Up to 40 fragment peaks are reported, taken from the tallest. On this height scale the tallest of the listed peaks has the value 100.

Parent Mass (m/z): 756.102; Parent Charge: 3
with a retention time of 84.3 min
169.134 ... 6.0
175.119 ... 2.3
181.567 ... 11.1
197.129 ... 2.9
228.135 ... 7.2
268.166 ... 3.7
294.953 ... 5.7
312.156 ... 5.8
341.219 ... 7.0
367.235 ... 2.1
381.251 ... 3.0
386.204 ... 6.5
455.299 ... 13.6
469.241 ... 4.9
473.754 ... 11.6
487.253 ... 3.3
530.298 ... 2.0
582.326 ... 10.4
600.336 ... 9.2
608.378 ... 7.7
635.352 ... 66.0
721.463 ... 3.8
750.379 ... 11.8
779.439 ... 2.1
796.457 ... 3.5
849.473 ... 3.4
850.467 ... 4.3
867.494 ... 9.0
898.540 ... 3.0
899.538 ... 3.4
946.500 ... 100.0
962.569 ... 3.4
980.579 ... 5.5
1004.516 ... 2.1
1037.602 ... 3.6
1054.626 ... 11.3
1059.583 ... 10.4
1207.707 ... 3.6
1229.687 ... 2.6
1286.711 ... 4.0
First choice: TNK[+42.0106]TLPVALGK[+42.0106]IPVDPYVTR
Chance of being right: 80%
Competing matches: something unlisted, probability 20%
Measured neutral mass: 2265.284 Da
Assignments: 946.500 = y8, 635.352 = y5, 750.379 = y6, 473.754 = y8++, 1059.583 = y9, 582.326 = b5-H2O, 600.336 = b5, 867.494 = b8, 608.378 = int. PVALGK[+42.0106], 228.135 = int. GK[+42.0106], 341.219 = int. LGK[+42.0106], 386.204 = b3, 169.134 = int. PV-CO, 312.156 = int. PVD, 980.579 = b9, 469.241 = b4-H2O, 850.467 = b8-NH3, 1286.711 = y11, 268.166 = int. PVA, 1207.707 = b11, 1037.602 = b10, 796.457 = b7, 962.569 = b9-H2O, 487.253 = b4, 381.251 = int. K[+42.0106]IP, 197.129 = int. PV, 1229.687 = y10, 175.119 = y1, 530.298 = y9++

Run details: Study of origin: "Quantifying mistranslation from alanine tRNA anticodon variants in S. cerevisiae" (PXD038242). Material from Saccharomyces cerevisiae was analysed. Sample conditions: material: cells; medium: medium lacking leucine and uracil. The digest was prepared with trypsin. Peptides were fragmented with HCD and the spectra were recorded on Orbitrap Eclipse.